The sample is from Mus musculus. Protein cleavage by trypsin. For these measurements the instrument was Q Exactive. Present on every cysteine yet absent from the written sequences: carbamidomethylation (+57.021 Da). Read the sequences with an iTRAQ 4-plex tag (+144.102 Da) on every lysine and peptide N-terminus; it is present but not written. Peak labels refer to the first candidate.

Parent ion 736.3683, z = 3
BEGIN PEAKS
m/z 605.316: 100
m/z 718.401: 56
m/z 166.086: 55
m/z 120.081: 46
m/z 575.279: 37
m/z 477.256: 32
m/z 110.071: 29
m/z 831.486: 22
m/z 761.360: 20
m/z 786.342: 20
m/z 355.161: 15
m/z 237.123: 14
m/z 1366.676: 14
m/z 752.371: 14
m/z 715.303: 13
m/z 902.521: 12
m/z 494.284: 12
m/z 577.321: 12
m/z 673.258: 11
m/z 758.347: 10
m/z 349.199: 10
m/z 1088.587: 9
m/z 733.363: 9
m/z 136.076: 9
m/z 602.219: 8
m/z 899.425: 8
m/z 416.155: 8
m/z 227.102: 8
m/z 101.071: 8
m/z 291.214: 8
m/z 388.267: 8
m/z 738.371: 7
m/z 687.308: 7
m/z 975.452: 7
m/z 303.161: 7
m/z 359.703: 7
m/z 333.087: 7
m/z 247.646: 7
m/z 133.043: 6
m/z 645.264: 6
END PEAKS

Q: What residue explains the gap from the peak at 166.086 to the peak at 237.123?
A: Measured gap 71.037 versus residue mass 71.037: a match to alanine (A).

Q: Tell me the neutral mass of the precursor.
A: With 1.00728 as the proton mass, (m/z − 1.00728) × 3 = 2206.083 Da.

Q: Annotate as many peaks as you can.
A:
- 166.086: y1 +F
- 237.123: y2 +A
- 349.199: b2 +GF
- 477.256: b3 +Q
- 605.316: b4 +Q
- 718.401: b5 +I
- 831.486: b6 +L
- 902.521: b7 +A
- 1088.587: b9 +GE
- 1366.676: b11 +YD
- 752.371: b12(2+) +H
- 577.321: a4
- 227.102: PE internal
- 355.161: PEQ internal
- 416.155: YDH internal
- 101.071: Imm-Q
- 110.071: Imm-H
- 120.081: Imm-F
- 136.076: Imm-Y

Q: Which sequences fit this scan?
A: GFQQILAGEYDHLPEQAF
Probability: 99%

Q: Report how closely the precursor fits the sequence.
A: That is an error of +0.6 ppm, since the calculated m/z is 736.3678.

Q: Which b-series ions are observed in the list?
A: b2, b3, b4, b5, b6, b7, b9, b11 and b12.